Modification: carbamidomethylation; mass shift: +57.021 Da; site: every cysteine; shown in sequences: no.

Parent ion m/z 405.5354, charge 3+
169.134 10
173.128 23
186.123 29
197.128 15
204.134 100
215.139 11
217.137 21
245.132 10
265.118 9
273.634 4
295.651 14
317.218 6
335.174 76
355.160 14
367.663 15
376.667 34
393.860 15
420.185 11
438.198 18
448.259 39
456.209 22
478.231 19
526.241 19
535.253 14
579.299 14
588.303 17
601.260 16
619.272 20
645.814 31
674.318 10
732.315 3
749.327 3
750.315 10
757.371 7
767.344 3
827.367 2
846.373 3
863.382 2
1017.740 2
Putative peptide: QDKTYMIMGK
Confidence in the match: 90%
Modifications: none
Molecular formula: C52H87N13O16S2
Calculated monoisotopic mass: 1213.5835 Da
Error: +0.7 ppm
Explained intensity: 56%
Bond coverage: 4 of 9
Measured neutral mass: 1213.584 Da
Order taken from the database: Q1-Y5, G9-K10
Marked peaks:
m/z 204.134: y2
m/z 335.174: y3
m/z 448.259: y4
m/z 579.299: y5
m/z 767.344: b6
m/z 186.123: y2-H2O
m/z 535.253: y9-NH3²⁺
m/z 355.160: b3-NH3
m/z 456.209: b4-NH3
m/z 619.272: b5-NH3
m/z 749.327: b6-H2O
m/z 750.315: b6-NH3
m/z 217.137: MI-CO internal
m/z 245.132: MI internal
m/z 265.118: TY internal

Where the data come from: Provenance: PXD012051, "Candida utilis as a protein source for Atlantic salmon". Organism(s): Salmo salar. Sample conditions: material: blood plasma. Digestion: trypsin. Measured on Q Exactive.